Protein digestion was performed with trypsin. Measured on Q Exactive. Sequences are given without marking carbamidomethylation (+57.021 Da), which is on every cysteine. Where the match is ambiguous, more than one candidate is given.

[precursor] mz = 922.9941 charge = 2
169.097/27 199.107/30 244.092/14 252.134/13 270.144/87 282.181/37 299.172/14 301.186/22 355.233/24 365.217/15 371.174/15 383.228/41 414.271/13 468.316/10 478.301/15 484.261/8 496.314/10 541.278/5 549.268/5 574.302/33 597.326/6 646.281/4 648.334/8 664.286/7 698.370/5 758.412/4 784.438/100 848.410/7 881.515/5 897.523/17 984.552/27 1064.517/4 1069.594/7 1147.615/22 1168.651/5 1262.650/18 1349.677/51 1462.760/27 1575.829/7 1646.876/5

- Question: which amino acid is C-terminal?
  Lysine (K)

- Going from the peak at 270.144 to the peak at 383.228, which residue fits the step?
  Subtraction gives 113.084, which matches the residue mass of leucine or isoleucine (L/I) (113.084).

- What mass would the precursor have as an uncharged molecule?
  1843.974 Da, found by subtracting 1.00728 from the m/z and multiplying the difference by 2.

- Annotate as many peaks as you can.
  169.097 internal PA, 199.107 b2, 252.134 b3-H2O, 270.144 b3, 282.181 internal PAL, 301.186 y3, 355.233 a4, 365.217 b4-H2O, 371.174 internal PIC, 383.228 b4, 414.271 y4, 468.316 a5, 478.301 b5-H2O, 484.261 internal LPIC, 496.314 b5, 541.278 internal PICLG, 574.302 y5, 597.326 internal PALLSD, 698.370 b7, 784.438 y7, 897.523 y8, 984.552 y9, 1147.615 y10, 1262.650 y11, 1349.677 y12, 1462.760 y13, 1575.829 y14, 1646.876 y15

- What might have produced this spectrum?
  - TPALLSDYSLPICLGPK (confidence 0.99)

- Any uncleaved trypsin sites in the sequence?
  None.